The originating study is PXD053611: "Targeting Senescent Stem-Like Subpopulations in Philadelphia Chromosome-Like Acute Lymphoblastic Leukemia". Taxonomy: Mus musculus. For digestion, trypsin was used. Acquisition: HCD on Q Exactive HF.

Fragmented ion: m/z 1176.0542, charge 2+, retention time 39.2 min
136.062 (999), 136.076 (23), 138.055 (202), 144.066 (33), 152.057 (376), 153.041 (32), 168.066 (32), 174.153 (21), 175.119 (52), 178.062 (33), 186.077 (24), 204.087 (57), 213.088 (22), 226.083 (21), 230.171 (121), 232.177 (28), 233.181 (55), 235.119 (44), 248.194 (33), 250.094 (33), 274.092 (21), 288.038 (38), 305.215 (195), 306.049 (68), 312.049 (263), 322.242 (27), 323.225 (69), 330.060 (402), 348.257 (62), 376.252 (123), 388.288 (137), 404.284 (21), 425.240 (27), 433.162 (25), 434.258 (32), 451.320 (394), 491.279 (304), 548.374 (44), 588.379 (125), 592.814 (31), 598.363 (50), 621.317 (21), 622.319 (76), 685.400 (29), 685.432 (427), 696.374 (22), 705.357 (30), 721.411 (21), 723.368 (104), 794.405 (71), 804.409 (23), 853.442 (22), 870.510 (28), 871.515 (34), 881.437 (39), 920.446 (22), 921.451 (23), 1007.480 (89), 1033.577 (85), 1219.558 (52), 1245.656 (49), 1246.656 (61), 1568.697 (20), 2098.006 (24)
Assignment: (tmtpro)-ADMTASGS(ph)PDYGQPHK(tmtpro) picked at isotope +1 (high); alternatively (tmtpro)-ADMTAS(ph)GSPDYGQPHK(tmtpro) picked at isotope +1 (very low)
Chemical formula: C85[13C]14H155N22[15N]4O35PS
Explained intensity: 40%
Bonds covered: 12 of 15
Source protein: Friend leukemia integration 1 transcription factor (Fli1, P26323)
Residues: 32-47
Species: Mus musculus
Residues the ladder does not order: G7-S8, P9-D10, G12-Q13
Annotated peaks under the best match: 136.076 imm(Y); 305.215 cleaved tag; 348.257 a1; 376.252 b1; 451.320 y1; 491.279 b2; 588.379 y2; 622.319 b3; 685.432 y3; 705.357 b4-H2O; 723.368 b4; 794.405 b5; 853.442 a6; 870.510 y5; 871.515 y5 isotope; 881.437 b6; 920.446 b7-H2O; 921.451 b7-H2O isotope; 1007.480 b8-H3PO4; 1033.577 y6; 1219.558 b10-H3PO4; 1245.656 y8; 1246.656 y8 isotope